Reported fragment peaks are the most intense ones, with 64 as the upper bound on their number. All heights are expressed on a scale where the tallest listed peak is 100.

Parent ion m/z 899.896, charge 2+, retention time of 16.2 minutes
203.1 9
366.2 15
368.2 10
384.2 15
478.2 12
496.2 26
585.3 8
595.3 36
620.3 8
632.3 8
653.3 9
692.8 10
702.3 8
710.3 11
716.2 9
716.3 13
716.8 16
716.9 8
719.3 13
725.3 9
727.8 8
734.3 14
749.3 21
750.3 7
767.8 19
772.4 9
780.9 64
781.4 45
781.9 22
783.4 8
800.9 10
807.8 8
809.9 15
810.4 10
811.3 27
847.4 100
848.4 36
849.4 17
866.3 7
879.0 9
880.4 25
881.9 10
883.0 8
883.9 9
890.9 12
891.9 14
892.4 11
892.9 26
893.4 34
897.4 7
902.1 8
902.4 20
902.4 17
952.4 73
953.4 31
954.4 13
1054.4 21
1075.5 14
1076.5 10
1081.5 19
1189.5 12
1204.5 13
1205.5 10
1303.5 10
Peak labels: b9 at 847.4 | y8 at 952.4 | b15(2+) at 780.9 | y5 at 595.3 | b9 isotope at 848.4 | y8 isotope at 953.4 | y4 at 496.2 | b4-NH3 at 384.2 | b11 at 1075.5 | b8 at 719.3 | b12 at 1204.5 | b14(2+) at 716.3 | precursor-H2O(2+) at 890.9 | y4-H2O at 478.2 | b12 isotope at 1205.5 | y3 at 368.2 | b13 at 1303.5 | b11 isotope at 1076.5 | b7 at 632.3 | b8-NH3 at 702.3
Putative IDs:
- SKQGSGSSQPMEVQEGY (0.99)
Theoretical neutral mass: 1797.7839 Da; Matched intensity: 45%; Species: Homo sapiens; Precursor neutral mass: 1797.777 Da

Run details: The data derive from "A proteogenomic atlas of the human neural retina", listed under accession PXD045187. Species of origin: Homo sapiens. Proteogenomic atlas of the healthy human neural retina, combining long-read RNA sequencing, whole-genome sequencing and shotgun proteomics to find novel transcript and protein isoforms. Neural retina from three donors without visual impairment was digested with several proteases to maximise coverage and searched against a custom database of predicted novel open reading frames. Experimental condition: material: neural retina; clinical group: healthy (no visual impairment). Proteins were cut into peptides with chymotrypsin. Measurements were performed with timsTOF Pro 2 as the instrument. Fragment tolerance: 0.5 m/z.